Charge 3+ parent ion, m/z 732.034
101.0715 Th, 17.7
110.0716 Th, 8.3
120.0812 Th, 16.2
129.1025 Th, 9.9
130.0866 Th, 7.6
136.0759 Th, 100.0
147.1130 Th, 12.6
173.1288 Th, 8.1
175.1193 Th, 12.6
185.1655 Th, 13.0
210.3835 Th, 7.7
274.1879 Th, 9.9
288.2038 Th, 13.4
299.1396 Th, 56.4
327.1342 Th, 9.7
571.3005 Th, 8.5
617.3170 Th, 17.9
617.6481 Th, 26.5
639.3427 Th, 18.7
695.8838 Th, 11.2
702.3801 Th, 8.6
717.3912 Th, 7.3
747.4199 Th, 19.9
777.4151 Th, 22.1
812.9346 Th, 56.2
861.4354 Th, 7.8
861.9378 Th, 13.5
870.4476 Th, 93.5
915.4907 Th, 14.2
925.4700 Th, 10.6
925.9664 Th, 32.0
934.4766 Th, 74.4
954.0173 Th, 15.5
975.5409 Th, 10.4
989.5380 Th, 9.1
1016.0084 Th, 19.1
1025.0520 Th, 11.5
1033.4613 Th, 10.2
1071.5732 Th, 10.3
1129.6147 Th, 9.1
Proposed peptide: YYQN(+0.98)AYLHLRPFYSTTR - very strong
Molecular formula: C103H144N26O28; Calculated mass: 2193.0643 Da; Intensity explained: 69%; Bonds covered: 8 of 16; Taxon: Homo sapiens; Measured neutral mass: 2193.080 Da
Matched peaks: immonium Q (101.0715) | immonium H (110.0716) | immonium F (120.0812) | immonium Y (136.0759) | y1 (175.1193) | a2 (299.1396) | b2 (327.1342) | y10^2+ (639.3427) | y11^2+ (695.8838) | y12^2+ (777.4151) | y13^2+ (812.9346) | y14-18^2+ (861.4354) | y14-17^2+ (861.9378) | y14^2+ (870.4476) | y15-18^2+ (925.4700) | y15-17^2+ (925.9664) | y15^2+ (934.4766) | y16^2+ (1016.0084)

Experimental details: Species: Homo sapiens. Sample details: material: stimulated saliva; extract: LysC and trypsin digest; method: nano-LC C18 reversed phase, Q Exactive HF, top12 DDA HCD. Protease: trypsin. Fragmented by HCD.